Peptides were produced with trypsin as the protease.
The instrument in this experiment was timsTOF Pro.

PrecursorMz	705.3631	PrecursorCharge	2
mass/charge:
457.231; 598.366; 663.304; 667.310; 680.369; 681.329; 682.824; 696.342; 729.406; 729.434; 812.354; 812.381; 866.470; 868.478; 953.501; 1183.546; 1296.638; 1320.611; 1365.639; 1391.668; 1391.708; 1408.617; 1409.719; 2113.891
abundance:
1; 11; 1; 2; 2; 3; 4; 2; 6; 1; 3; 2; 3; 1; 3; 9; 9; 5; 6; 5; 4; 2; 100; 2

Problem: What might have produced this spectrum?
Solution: ILDDSHMPLVNR
Chance of being right: 99%
Alternatives: nothing close

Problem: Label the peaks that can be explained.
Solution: 457.23 [b4] | 598.37 [y5] | 663.30 [b6-H2O] | 681.33 [b6] | 729.41 [y6] | 812.35 [b7] | 866.47 [y7] | 953.50 [y8] | 1183.55 [y10] | 1296.64 [y11] | 1409.72 [prec]

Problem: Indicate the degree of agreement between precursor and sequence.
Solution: Error in ppm: -1.2 (calculated m/z 705.3639).

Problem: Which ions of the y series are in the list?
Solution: y5, y6, y7, y8, y10 and y11.